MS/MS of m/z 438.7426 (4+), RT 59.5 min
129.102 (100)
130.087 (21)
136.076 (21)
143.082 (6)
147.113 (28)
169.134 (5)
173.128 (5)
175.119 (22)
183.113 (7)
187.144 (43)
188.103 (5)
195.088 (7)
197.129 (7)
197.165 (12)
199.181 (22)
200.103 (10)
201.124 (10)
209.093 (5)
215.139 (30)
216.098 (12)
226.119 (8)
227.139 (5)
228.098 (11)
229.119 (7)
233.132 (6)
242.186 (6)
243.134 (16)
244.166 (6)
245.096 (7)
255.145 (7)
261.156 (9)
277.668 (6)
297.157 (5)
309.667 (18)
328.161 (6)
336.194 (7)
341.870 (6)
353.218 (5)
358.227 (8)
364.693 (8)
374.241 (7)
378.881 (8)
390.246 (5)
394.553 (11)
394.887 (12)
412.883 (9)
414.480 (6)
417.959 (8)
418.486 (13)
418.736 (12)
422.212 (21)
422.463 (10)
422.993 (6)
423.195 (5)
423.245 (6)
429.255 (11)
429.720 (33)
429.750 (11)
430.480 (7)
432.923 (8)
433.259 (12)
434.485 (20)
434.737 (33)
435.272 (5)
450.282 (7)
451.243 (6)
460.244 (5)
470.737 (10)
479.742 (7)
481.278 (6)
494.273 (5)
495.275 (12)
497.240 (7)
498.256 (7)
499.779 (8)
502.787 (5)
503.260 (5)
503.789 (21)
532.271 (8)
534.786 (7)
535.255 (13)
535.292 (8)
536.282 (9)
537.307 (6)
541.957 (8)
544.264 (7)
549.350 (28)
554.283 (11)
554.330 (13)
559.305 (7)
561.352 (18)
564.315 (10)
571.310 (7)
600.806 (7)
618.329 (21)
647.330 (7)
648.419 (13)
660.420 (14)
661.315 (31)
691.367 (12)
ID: KLEAEIKGHQPM[+15.9949]INK [0.99]
PTMs: oxidation on M12
Formula: C76H130N22O23S
Precursor mass error: +0.7 ppm
Intensity explained: 38%
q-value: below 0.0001
From protein: Karst, isoform E (kst, A8JNJ6)
Location: 1702-1716
Taxon: Drosophila melanogaster
Precursor neutral mass: 1750.941 Da
Matched peaks: 129.102 is y1-H2O | 130.087 is y1-NH3 | 147.113 is y1 | 242.186 is b2 | 261.156 is y2 | 277.668 is y5-CH4SO²⁺ | 309.667 is y5²⁺ | 336.194 is b9³⁺ | 353.218 is b3-H2O | 374.241 is y3 | 378.881 is b10³⁺ | 394.553 is y10³⁺ | 394.887 is y10³⁺ 13C | 434.485 is p-NH3⁴⁺ | 434.737 is p-NH3⁴⁺ 13C | 451.243 is int KGHQ | 460.244 is b12³⁺ | 470.737 is y8²⁺ | 495.275 is b9-NH3²⁺ | 502.787 is y9-CH4SO²⁺ | 503.789 is b9²⁺ | 534.786 is y9²⁺ | 535.292 is y9²⁺ 13C | 541.957 is y14³⁺ | 554.283 is b5-NH3 | 554.330 is y5-CH4SO | 559.305 is b10-NH3²⁺ | 571.310 is b5 | 618.329 is y5 | 647.330 is y11-NH3²⁺ | 691.367 is y12²⁺

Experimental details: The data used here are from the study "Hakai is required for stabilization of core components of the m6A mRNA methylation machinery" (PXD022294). The sample was taken from Drosophila melanogaster. Recorded for this sample: strain: S2R+; material: cells; genotype: control knockdown (lacZ dsRNA). The digestion used trypsin. Recorded with HCD fragmentation (instrument: Q Exactive Plus).